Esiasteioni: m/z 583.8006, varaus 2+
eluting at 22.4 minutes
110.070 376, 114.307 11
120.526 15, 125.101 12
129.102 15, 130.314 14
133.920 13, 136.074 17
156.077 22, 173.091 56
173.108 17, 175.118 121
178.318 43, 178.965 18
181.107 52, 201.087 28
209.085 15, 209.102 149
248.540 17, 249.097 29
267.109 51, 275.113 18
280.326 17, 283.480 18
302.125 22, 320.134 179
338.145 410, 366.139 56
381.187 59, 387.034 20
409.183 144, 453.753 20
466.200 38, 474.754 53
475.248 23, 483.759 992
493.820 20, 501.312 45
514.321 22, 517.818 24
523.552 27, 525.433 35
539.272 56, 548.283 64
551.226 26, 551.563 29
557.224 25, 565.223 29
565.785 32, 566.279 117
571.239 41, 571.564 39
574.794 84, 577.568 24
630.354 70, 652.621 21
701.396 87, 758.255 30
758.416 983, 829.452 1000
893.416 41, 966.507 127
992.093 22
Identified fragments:
175.12	y1 +R
501.31	y4 +NLV
630.35	y5 +E
701.40	y6 +A
758.42	y7 +G
829.45	y8 +A
966.51	y9 +H
483.76	y9++
548.28	y10++ +E
201.09	b2 +AE
338.15	b3 +H
409.18	b4 +A
466.20	b5 +G
893.42	b9
474.75	y9-H2O++
475.25	y9-NH3++
539.27	y10-H2O++
320.13	b3-H2O
173.09	a2
381.19	a4
574.79	p-H2O++
181.11	int. HA-CO
209.10	int. HA
249.10	int. EH-H2O
267.11	int. EH
110.07	H immonium
Proposed sequence: AEHAGAENLVR [confident]
Precursor error: +2.3 ppm
Bond coverage: 9 of 10
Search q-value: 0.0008
Neutral mass: 1165.587 Da
Stretches of unproven order: N8-L9

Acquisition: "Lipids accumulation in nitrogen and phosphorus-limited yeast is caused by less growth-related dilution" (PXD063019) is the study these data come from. The study covers Yarrowia lipolytica and Rhodotorula toruloides. Conditions of this sample: strain: IFO0880; material: cells; method: label-free data-dependent acquisition, Orbitrap Fusion Lumos. The proteins had been digested by trypsin. Fragmentation mode: HCD.